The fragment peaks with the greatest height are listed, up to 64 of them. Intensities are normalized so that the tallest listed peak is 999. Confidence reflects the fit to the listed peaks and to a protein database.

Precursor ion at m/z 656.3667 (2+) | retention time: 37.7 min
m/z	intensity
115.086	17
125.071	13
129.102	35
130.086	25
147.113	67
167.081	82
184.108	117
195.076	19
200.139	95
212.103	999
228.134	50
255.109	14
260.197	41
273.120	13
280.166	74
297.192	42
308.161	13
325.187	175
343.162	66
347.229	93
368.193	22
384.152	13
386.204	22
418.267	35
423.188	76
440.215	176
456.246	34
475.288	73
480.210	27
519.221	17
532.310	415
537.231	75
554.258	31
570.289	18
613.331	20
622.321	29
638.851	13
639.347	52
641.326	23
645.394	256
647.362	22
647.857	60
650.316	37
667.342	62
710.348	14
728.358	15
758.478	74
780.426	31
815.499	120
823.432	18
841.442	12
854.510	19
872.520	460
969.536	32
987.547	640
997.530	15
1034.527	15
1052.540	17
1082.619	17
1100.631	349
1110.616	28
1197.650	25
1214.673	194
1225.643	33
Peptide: PNIDGGLIGGASLK
ID confidence: very strong, 99%
Alternative assignments: none
Molecular formula: C57H98N16O19
Calculated monoisotopic mass: 1310.7194 Da
Precursor mass error: -0.4 ppm
Source protein: Triosephosphate isomerase (tpiA, A0A2M8TS90)
Location: 680-693
Neutral mass: 1310.719 Da
Order taken from the database: none
Peaks accounted for: {"y1": 147.113, "y2": 260.197, "y3": 347.229, "y4": 418.267, "y5": 475.288, "y6": 532.310, "y7": 645.394, "y8": 758.478, "y9": 815.499, "y10": 872.520, "y11": 987.547, "y12": 1100.631, "y13": 1214.673, "b2": 212.103, "b3": 325.187, "b4": 440.215, "b6": 554.258, "b7": 667.342, "b8": 780.426, "b12": 1052.540, "y1-H2O": 129.102, "y1-NH3": 130.086, "y10-H2O": 854.510, "y11-H2O": 969.536, "y12-H2O": 1082.619, "y13-NH3": 1197.650, "b2-NH3": 195.076, "b3-NH3": 308.161, "b4-NH3": 423.188, "b5-NH3": 480.210, "b6-NH3": 537.231, "b7-NH3": 650.316, "b12-H2O": 1034.527, "a2": 184.108, "a3": 297.192, "a7": 639.347, "precursor-H2O++": 647.362, "precursor-NH3++": 647.857, "internal NI-CO": 200.139, "internal NI": 228.134, "internal GGAS": 273.120, "internal NID": 343.162}

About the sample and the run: Material from Prevotella intermedia ATCC 25611 = DSM 20706 was analysed. Experimental condition: strain: ATCC 25611. Proteolysis was carried out with trypsin. Instrument = Orbitrap Fusion Lumos.